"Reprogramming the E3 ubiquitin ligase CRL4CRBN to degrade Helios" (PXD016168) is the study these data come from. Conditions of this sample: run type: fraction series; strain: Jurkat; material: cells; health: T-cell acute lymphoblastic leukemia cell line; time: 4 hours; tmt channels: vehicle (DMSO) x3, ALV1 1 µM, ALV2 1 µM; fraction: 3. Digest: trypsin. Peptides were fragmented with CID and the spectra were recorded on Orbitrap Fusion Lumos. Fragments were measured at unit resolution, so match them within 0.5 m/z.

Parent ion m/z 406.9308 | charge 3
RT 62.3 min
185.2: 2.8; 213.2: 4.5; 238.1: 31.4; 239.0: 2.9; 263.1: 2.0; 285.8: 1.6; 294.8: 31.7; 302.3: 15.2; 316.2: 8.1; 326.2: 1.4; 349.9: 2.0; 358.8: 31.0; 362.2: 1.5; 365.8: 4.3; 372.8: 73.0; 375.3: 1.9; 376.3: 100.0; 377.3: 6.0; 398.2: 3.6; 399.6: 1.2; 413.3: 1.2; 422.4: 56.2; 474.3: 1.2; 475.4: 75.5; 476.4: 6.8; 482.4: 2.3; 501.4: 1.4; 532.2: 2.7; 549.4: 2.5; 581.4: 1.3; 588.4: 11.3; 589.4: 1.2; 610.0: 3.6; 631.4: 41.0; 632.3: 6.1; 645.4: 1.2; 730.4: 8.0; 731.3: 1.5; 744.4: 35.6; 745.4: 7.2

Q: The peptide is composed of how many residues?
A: It contains 8 residues.

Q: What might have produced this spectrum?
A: LRDFVLVK[TMT6plex] - 90%

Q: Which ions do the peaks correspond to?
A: [(238.1, "y2++"), (294.8, "y3++"), (316.2, "b5++"), (372.8, "b6++"), (376.3, "y1"), (377.3, "y1 iso1"), (422.4, "b7++"), (475.4, "y2"), (476.4, "y2 iso1"), (532.2, "b4"), (588.4, "y3"), (589.4, "y3 iso1"), (631.4, "b5"), (632.3, "b5 iso1"), (744.4, "b6"), (745.4, "b6 iso1")]

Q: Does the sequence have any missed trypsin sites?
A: Count: 1. Location: after R2.